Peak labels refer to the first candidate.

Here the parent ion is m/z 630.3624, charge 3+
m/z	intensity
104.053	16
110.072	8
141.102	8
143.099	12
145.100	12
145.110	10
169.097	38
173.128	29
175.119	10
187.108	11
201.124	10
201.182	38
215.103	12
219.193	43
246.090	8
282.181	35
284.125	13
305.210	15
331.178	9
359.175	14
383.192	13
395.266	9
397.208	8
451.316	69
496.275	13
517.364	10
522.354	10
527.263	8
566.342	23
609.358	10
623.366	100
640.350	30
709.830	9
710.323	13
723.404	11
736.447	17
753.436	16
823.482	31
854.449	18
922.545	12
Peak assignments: y1 +K[iTRAQ8plex] 451.316; y2 +D 566.342; y3 +G 623.366; y4 +I 736.447; y5 +S 823.482; y6 +V 922.545; b2 +VD 215.103; b4 +PA 383.192; b5 +I 496.275; b6 +I 609.358; b8 +GG 723.404; b9 +M 854.449; a2 187.108; int. PA-28 141.102; int. PA 169.097; int. SI-28 173.128; int. SI 201.124; int. GGM 246.090; int. PAI 282.181; int. DPA 284.125; int. IGGM 359.175; int. PAII 395.266; int. DPAI 397.208; Imm-M 104.053; whole tag 305.210
Top hit: VDPAIIGGMIVSIGDK[iTRAQ8plex]
Conf.: 0.99
Mods: an iTRAQ 8-plex tag on K16
Theoretical neutral mass: 1888.0646 Da
Bond coverage: 12 of 15
Organism: Penaeus vannamei
Neutral mass: 1888.065 Da

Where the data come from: Taxonomy: Penaeus vannamei. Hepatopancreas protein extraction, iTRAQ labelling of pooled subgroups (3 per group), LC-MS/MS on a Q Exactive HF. The sample: material: hepatopancreas; treatment: white spot syndrome virus infection; time: 12 h post infection. Digestion of the proteins employed trypsin. Tandem mass spectra were obtained on Q Exactive HF.